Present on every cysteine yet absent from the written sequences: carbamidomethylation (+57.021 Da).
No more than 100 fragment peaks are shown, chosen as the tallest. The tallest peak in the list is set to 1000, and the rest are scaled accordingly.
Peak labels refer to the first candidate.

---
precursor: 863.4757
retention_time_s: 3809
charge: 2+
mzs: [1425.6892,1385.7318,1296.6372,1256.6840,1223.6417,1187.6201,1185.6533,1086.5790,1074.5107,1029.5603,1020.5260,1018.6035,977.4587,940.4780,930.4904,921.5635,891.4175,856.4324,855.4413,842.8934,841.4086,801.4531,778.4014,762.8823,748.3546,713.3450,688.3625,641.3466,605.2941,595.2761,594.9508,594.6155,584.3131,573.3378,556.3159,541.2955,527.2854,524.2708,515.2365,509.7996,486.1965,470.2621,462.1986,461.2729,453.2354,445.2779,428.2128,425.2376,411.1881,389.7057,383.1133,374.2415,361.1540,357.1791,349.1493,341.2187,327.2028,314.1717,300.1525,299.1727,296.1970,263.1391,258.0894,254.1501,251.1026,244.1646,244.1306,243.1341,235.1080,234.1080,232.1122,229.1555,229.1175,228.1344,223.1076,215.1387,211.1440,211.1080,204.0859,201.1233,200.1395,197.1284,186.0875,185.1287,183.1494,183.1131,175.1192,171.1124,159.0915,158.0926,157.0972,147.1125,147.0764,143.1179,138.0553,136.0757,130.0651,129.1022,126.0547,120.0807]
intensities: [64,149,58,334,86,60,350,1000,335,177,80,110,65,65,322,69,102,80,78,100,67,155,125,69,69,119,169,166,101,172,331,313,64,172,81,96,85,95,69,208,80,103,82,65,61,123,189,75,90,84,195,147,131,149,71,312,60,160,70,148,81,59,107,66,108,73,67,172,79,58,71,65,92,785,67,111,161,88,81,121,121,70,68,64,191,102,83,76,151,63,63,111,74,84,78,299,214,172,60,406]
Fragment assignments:
1086.5790 y11
228.1344 b2
1185.6533 y12
1256.6840 y13
930.4904 y9
341.2187 b3
428.2128 int. NLEA
1029.5603 y10
129.1022 y1-H2O
573.3378 y6
688.3625 y7
314.1717 int. LEA
801.4531 y8
1385.7318 y14
357.1791 int. NLE
299.1727 int. AGAV
374.2415 y4
445.2779 y5
200.1395 a2
147.1125 y1
470.2621 b4
541.2955 b5
524.2708 b5-NH3
211.1080 b2-NH3
556.3159 y6-NH3
229.1555 y2-NH3
453.2354 b4-NH3
327.2028 int. AVGV
Peptide: LNLEAVGVELDQAGAVK (prob. 0.99)
Elemental formula: C75H128N20O26

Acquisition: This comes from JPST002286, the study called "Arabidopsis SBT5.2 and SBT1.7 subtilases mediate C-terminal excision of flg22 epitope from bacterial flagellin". Sample conditions: organism: Arabidopsis thaliana; strain: Columbia; material: leaf apoplastic fluid; genotype: wild type; extract: Lys-C/trypsin digest. Proteins were digested with trypsin. Instrument = Q Exactive; fragmentation = HCD.